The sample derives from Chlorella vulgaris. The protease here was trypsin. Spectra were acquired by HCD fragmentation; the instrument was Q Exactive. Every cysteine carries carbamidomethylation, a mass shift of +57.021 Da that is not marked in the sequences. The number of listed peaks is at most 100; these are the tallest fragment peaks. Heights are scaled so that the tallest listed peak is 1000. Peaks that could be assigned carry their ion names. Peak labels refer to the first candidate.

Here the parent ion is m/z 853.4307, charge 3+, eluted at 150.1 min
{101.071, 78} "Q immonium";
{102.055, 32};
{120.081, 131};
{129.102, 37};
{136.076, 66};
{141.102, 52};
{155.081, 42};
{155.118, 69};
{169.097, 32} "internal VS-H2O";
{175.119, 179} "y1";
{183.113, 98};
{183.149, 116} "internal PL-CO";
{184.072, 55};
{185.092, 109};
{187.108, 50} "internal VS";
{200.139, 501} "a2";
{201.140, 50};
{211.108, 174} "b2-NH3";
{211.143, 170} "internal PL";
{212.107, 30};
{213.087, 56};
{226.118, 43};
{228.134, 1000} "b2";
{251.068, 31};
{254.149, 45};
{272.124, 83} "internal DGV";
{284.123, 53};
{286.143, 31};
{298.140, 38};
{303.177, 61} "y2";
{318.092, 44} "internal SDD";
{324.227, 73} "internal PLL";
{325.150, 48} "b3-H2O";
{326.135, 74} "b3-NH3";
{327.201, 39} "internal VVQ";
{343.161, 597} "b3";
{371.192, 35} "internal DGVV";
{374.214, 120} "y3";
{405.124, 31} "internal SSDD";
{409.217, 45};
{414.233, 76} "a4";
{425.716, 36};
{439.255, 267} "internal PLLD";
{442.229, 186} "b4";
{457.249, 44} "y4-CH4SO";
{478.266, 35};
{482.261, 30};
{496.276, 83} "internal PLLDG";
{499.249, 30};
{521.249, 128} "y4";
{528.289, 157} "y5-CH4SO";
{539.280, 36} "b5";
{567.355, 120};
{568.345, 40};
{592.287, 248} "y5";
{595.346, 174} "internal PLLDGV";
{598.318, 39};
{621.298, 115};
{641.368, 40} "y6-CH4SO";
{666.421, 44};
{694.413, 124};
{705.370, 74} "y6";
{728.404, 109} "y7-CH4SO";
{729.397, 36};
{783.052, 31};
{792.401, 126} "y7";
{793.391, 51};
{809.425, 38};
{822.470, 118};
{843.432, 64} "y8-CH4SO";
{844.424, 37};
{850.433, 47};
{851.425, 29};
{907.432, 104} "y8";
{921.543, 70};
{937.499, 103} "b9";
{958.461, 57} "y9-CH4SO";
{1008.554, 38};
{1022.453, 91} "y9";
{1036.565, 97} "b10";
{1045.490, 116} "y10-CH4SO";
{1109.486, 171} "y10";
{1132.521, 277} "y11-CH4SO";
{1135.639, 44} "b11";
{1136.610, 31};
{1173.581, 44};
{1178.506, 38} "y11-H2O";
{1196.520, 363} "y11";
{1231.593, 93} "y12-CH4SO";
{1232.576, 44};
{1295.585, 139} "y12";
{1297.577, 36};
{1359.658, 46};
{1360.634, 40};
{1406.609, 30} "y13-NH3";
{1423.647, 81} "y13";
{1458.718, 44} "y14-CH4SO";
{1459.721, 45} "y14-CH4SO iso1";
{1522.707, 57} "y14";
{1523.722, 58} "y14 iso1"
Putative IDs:
1) NLDVPLLDGVVQVSSDDSIAM[Oxidation]AQR: 99%
Molecular formula: C107H180N30O40S | Mass error: +0.3 ppm | Bond coverage: 19 of 23 | Taxon: Chlorella vulgaris | Precursor neutral mass: 2557.270 Da | Stretches of unproven order: N1-L2, L6-G9